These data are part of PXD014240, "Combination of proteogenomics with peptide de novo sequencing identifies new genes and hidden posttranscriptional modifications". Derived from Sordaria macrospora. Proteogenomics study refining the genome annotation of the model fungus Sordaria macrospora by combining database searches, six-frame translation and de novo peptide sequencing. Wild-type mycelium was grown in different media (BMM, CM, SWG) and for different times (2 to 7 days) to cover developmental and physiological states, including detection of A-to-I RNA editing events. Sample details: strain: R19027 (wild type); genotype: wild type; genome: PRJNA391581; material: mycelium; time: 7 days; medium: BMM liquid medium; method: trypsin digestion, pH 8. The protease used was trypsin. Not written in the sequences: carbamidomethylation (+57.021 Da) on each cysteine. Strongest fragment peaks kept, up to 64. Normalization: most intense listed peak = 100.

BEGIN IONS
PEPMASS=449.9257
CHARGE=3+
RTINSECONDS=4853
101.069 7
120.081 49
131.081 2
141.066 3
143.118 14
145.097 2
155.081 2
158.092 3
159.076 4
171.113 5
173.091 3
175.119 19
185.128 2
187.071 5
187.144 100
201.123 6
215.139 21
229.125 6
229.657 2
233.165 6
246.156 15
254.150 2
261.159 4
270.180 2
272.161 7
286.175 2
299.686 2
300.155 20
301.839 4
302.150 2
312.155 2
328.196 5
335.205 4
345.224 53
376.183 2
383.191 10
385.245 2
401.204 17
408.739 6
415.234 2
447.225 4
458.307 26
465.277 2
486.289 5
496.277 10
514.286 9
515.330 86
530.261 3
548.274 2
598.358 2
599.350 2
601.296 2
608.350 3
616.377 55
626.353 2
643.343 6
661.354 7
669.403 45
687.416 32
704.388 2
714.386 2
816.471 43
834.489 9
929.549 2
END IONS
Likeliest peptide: TLADLFATGIVAR (confidence 99%)
Mods: none
Elemental formula: C61H102N16O18
Monoisotopic mass: 1346.7558 Da
Error: -0.4 ppm
Matched intensity: 94%
Source protein: Uncharacterized protein (SMACR_02671, A0A8S9A356)
Protein positions: 156-168
Measured neutral mass: 1346.755 Da
Order not shown by the fragments: T1-L2
Fragment assignments: a2 187.144; y5 515.330; y6 616.377; y3 345.224; immonium F 120.081; y7-H2O 669.403; y8-H2O 816.471; y7 687.416; y4 458.307; b2 215.139; int(LAD) 300.155; y1 175.119; b4 401.204; y2 246.156; int(GI-CO) 143.118; b4-H2O 383.191; b5-H2O 496.277; b5 514.286; y8 834.489; b6 661.354; int(TGI) 272.161; b6-H2O 643.343; int(LF-CO) 233.165; y8-H2O 2+ 408.739; int(AD) 187.071; int(GI) 171.113; a5 486.289; y3-NH3 328.196; int(LF) 261.159; y7-H2O 2+ 335.205; int(TG) 159.076; int(ADLF) 447.225; int(AT) 173.091; y1-NH3 158.092; int(TG-H2O) 141.066; int(AT-H2O) 155.081; y9-H2O 929.549; int(LA) 185.128; y4 2+ 229.657; y6-NH3 599.350; int(DLF) 376.183; int(AT-CO) 145.097; int(TGI-H2O) 254.150; int(TG-CO) 131.081; y9-H2O 2+ 465.277; int(GIV) 270.180; y6-H2O 2+ 299.686; b7-H2O 714.386; b3 286.175